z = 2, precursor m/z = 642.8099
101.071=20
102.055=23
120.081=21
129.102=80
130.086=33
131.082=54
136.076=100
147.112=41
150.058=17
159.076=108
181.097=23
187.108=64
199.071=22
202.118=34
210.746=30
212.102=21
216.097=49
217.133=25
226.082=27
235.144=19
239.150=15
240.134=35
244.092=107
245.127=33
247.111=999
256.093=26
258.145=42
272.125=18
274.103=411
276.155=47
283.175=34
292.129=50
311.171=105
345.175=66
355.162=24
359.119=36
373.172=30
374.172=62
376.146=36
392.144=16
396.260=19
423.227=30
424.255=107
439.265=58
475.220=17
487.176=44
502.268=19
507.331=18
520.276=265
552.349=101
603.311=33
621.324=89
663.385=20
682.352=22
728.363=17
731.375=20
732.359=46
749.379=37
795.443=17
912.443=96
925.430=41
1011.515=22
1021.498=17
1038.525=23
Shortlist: {"TGDVYQTPFEK": "99%"}
Theoretical neutral mass: 1283.6034 Da
Precursor mass error: +1.5 ppm
Intensity explained: 48%
Bond coverage: 9 of 10
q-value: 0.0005
Peak annotations: 274.103 [b3] | 520.276 [y4] | 159.076 [b2] | 136.076 [immonium Y] | 912.443 [y7] | 621.324 [y5] | 129.102 [y1-H2O] | 345.175 [a4] | 374.172 [internal PFE] | 131.082 [a2] | 292.129 [internal YQ] | 276.155 [y2] | 732.359 [y6-NH3] | 258.145 [y2-H2O] | 147.112 [y1] | 749.379 [y6] | 245.127 [internal PF] | 603.311 [y5-H2O] | 130.086 [y1-NH3] | 373.172 [b4] | 423.227 [y3] | 256.093 [b3-H2O] | 217.133 [internal PF-CO] | 355.162 [b4-H2O] | 102.055 [immonium E] | 1011.515 [y8] | 120.081 [immonium F] | 101.071 [immonium Q] | 731.375 [y6-H2O] | 502.268 [y4-H2O] | 272.125 [internal GDV] | 475.220 [internal TPFE]

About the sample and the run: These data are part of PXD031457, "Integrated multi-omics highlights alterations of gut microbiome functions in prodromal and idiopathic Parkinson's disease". The enzyme used for digestion was trypsin. Instrument for these spectra: Q Exactive HF.